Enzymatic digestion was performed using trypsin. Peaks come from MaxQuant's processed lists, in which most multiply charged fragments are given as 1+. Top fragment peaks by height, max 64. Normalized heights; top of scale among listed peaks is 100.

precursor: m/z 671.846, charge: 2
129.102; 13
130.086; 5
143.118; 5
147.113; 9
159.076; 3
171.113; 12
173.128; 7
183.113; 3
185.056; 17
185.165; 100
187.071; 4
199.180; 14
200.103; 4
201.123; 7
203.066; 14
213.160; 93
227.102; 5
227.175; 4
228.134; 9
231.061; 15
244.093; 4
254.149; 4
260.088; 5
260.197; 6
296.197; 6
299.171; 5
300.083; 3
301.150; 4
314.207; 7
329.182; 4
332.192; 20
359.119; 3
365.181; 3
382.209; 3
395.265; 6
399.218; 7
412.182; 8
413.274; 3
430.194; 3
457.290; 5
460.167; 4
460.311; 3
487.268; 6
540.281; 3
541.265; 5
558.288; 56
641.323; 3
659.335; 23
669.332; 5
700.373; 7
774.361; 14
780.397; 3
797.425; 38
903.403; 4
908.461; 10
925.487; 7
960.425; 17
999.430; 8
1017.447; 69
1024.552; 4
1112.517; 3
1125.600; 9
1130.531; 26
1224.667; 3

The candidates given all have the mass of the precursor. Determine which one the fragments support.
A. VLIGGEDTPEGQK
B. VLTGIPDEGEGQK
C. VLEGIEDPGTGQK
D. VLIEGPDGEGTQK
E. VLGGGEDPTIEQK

A, sequence VLIGGEDTPEGQK. Series b and y, matched ions: 10 for A, 6 for B, 5 for C, 4 for D and 3 for E.

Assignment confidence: 99%
Ion assignments: 129.102: y1-H2O, 130.086: y1-NH3, 143.118: IG-CO internal, 147.113: y1, 159.076: GE-CO internal, 171.113: IG internal, 185.165: a2, 187.071: GE internal, 199.180: LI-CO internal, 213.160: b2, 227.102: PE internal, 227.175: LI internal, 228.134: IGG internal, 244.093: GGE internal, 332.192: y3, 359.119: GGED internal, 412.182: PEGQ internal, 540.281: y5-H2O, 541.265: y5-NH3, 558.288: y5, 641.323: y6-H2O, 659.335: y6, 774.361: y7, 903.403: y8, 960.425: y9, 999.430: y10-H2O, 1017.447: y10, 1112.517: y11-H2O, 1130.531: y11